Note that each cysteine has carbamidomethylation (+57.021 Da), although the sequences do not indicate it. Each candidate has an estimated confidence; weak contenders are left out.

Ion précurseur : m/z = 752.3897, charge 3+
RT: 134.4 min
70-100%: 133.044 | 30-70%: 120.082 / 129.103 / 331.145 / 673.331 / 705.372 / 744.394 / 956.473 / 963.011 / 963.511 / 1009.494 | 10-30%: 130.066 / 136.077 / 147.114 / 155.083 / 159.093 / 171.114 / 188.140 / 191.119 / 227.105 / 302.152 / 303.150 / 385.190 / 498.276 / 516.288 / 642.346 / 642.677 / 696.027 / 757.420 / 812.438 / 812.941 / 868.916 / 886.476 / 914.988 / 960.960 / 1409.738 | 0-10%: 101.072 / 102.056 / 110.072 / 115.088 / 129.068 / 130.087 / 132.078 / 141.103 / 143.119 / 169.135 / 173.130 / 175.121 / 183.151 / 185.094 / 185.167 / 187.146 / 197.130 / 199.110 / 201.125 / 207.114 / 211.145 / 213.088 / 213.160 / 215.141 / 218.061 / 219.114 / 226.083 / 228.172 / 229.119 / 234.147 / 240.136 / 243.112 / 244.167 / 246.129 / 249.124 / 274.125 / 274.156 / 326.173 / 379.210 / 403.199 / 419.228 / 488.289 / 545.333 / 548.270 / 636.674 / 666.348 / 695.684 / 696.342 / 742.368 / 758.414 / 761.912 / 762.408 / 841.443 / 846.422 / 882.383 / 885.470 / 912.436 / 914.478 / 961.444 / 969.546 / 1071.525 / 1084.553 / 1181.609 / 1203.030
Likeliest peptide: LGCPGFTLPEVKPN(deam)PVEGGASK (confident, 99%)
Mods: deamidation on N14 | Calculated monoisotopic mass: 2254.1304 Da | Bond coverage: 13 of 21 | Protein: Glutamate--cysteine ligase catalytic subunit (GCLC, P48506) | Protein positions: 150-171 | Organism: Homo sapiens | Precursor neutral mass: 2254.147 Da | Residues the ladder does not order: G5-F6, P9-K12, P13-N14, P15-V16, G18-A20
Matched peaks: 133.044 [Imm-C(cam)]; 963.511 [y19²⁺ isotope]; 331.145 [b3]; 963.011 [y19²⁺]; 744.394 [y8]; 956.473 [y10]; 120.082 [Imm-F]; 129.103 [y1-H2O]; 705.372 [y14²⁺]; 1409.738 [y14]; 303.150 [a3]; 642.677 [y19³⁺ isotope]; 147.114 [y1]; 302.152 [int. PGF]; 812.941 [y16²⁺ isotope]; 171.114 [b2]; 516.288 [int. PGFTL]; 642.346 [y19³⁺]; 812.438 [y16²⁺]; 419.228 [y5]; 403.199 [int. PGFT]; 326.173 [int. PEV]; 914.478 [y18²⁺]; 130.087 [y1-NH3]; 548.270 [y6]; 695.684 [y20³⁺]; 762.408 [y15²⁺ isotope]; 846.422 [b8]; 761.912 [y15²⁺]; 666.348 [int. PEVKPN(deam)]; 102.056 [Imm-E]; 234.147 [y2]; 1071.525 [y21²⁺]; 143.119 [a2]

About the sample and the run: Sample origin: Homo sapiens. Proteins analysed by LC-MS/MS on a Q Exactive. The sample: method: Q Exactive, LC-MS/MS. The digest was prepared with trypsin. How were the ions fragmented? By HCD.